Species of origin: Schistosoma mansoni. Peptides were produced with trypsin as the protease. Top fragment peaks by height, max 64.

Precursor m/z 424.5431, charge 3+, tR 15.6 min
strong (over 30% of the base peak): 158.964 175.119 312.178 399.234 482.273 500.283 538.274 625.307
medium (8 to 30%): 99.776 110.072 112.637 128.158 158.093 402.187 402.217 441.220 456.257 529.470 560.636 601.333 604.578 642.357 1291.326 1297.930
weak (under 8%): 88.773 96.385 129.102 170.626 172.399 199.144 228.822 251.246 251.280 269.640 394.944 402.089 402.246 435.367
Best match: RIETM(+15.99)SPEHR
Match probability: 0.99
Error: -1.1 ppm
Share of listed intensity explained: 62%
Bond coverage: 7 of 9
Observed mass: 1270.607 Da
Residues the ladder does not order: R1-E3
Ion assignments: 538.274 -> y4, 312.178 -> y2, 482.273 -> b4-H2O, 625.307 -> y5, 500.283 -> b4, 175.119 -> y1, 399.234 -> b3, 110.072 -> immonium H, 441.220 -> y3, 158.093 -> y1-NH3, 269.640 -> y4++